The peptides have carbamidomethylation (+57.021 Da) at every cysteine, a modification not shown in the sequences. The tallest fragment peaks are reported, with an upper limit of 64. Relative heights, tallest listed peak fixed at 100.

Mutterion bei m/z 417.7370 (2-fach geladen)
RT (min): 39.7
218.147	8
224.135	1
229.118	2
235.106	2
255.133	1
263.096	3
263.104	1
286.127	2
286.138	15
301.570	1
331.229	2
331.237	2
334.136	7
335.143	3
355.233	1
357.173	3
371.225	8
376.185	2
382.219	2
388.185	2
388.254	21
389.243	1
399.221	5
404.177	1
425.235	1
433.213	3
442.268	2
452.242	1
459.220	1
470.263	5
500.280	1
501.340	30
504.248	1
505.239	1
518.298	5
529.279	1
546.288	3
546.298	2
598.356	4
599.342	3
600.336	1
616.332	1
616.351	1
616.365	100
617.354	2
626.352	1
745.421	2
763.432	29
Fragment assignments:
y2 +AK 218.147
y3 +I 331.237
y4 +G 388.254
y5 +L 501.340
y6 +D 616.365
y7 +F 763.432
y7²⁺ 382.219
b3 +AFD 334.136
b5 +LG 504.248
y4-NH3 371.225
y6-H2O 598.356
y6-NH3 599.342
y7-H2O 745.421
DL internal 229.118
FD-CO internal 235.106
FD internal 263.104
DLG internal 286.138
LGIA internal 355.233
FDL internal 376.185
DLGI internal 399.221
Likeliest peptide: AFDLGIAK
Confidence in the match: firm
Mods: none
Chemical formula: C39H63N9O11
Share of listed intensity explained: 82%
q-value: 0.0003
Protein: Indolepyruvate oxidoreductase subunit IorB (NEF87_005011, A0ABY6HZF7)

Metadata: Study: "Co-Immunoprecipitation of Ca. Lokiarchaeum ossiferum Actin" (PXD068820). The sample derives from Candidatus Lokiarchaeum ossiferum. Sample conditions: material: formaldehyde-crosslinked cell lysate; treatment: IgG beads (control); extract: immunoprecipitation, on-bead digest. The digestion used trypsin. Mass spectrometer used: timsTOF HT.